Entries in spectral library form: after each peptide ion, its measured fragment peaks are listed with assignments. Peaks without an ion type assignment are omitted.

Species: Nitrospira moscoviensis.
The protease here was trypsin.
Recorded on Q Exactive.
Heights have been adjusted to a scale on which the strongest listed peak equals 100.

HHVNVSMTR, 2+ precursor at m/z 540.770
(110.071, 100) imm. H
(175.118, 40) y1
(209.139, 25) internal-HV-CO
(237.133, 19) internal-HV
(247.129, 14) a2
(275.124, 35) b2
(356.182, 9) b3-H2O
(472.238, 27) y8++
(707.345, 35) y6
(806.412, 46) y7
Assignment confidence: confident

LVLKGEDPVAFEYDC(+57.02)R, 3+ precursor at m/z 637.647
(136.074, 17) imm. Y
(175.117, 48) y1
(185.164, 25) a2
(213.157, 20) b2
(335.147, 100) y2
(426.744, 16) b8++
(613.240, 29) y4
(742.277, 38) y5
(889.345, 51) y6
(960.394, 25) y7
Assignment confidence: confident

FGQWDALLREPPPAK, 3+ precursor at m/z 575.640
(120.080, 100) imm. F
(129.101, 7) y1-H2O
(130.085, 5) y1-NH3
(147.112, 9) y1
(159.091, 7) imm. W
(177.101, 6) a2
(186.087, 3) internal-GQ
(205.097, 7) b2
(286.150, 3) internal-RE
(333.155, 5) b3
(412.254, 7) y4
(509.307, 11) y5
(546.333, 6) y10++
(603.848, 5) y11++
Assignment confidence: confident

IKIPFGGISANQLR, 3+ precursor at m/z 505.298
(120.080, 49) imm. F
(175.118, 38) y1
(242.185, 14) b2
(288.202, 11) y2
(359.170, 16) internal-PFGG
(472.251, 12) internal-PFGGI
(530.302, 44) y4
(601.338, 38) y5
(628.341, 20) y12-NH3++
(688.370, 100) y6
(713.435, 16) b7
(915.489, 11) y9
Assignment confidence: confident